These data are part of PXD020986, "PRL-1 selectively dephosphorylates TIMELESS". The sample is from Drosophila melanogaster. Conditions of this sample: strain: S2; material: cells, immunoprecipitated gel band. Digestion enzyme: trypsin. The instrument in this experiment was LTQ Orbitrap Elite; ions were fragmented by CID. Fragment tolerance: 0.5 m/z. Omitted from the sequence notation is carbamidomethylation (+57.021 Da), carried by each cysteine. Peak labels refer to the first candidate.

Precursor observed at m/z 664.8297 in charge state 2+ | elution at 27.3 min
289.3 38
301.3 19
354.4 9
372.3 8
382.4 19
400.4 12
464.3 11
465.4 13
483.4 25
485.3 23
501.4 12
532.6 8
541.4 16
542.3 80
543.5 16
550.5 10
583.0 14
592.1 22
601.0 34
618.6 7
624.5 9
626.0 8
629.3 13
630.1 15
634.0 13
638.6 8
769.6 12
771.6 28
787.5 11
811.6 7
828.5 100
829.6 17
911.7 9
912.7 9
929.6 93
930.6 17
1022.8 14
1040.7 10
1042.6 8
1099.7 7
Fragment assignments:
289.3 → y3
372.3 → a5
382.4 → b5-H2O
400.4 → b5
465.4 → y10++
483.4 → b6-H2O
485.3 → y5
501.4 → b6
542.3 → y6
543.5 → y6 M+1
550.5 → y12++
592.1 → y13-H2O++
601.0 → y13++
771.6 → y8
787.5 → b9
811.6 → y9-NH3
828.5 → y9
829.6 → y9 M+1
929.6 → y10
930.6 → y10 M+1
1040.7 → b12
1042.6 → y11
1099.7 → y12
Best match: GATGLTGNDGPVGGR
Confidence: 0.99
Precursor error: -2.4 ppm; Intensity explained: 76%; Bonds covered: 9 of 14; Neutral mass: 1327.645 Da; Residues the ladder does not order: G1-A2, N8-D9, P11-V12, G13-R15